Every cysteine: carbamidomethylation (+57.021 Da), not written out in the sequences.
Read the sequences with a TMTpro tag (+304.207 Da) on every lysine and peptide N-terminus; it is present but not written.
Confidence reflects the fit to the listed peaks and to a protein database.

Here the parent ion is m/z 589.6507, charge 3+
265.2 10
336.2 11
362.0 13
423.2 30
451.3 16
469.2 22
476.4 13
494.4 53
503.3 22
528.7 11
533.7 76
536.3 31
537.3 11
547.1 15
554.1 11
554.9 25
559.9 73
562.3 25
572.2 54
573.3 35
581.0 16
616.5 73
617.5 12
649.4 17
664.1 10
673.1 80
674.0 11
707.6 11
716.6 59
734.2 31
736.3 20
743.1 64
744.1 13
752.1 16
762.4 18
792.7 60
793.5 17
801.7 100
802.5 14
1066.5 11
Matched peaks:
mz,ion
265.2,y2+
336.2,y3+
423.2,y4+
494.4,b7-H2O++
503.3,b7++
536.3,y5+
537.3,y5+ M+1
559.9,b8++
616.5,b9++
649.4,y6+
664.1,b10-H2O++
673.1,b10++
707.6,b11-H2O++
716.6,b11++
736.3,b4+
743.1,b12-H2O++
752.1,b12++
762.4,y7+
792.7,b13-H2O++
801.7,b13++
Hits: {"DMANPTALLLSAVM(ox)": "fairly confident"}
Calculated mass: 1765.9279 Da | Mass error: +1.3 ppm | Cleavages seen: 8 of 13 | Taxon: Homo sapiens | Observed mass: 1765.930 Da | Cleavage: one end was not made by the enzyme

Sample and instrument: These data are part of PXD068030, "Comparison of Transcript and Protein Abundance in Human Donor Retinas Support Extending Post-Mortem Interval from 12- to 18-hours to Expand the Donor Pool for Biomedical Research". Sample source (organism): Homo sapiens. Sample conditions: material: retina (macular punch inferior to fovea); mixed in multiplex: post-mortem interval 12 h and 18 h, 7 donors; fraction: high pH fraction 30% acetonitrile. Protease for the digest: trypsin. Run on Orbitrap Eclipse, fragmented with CID. Fragment masses are of low resolution, good to about 0.5 m/z.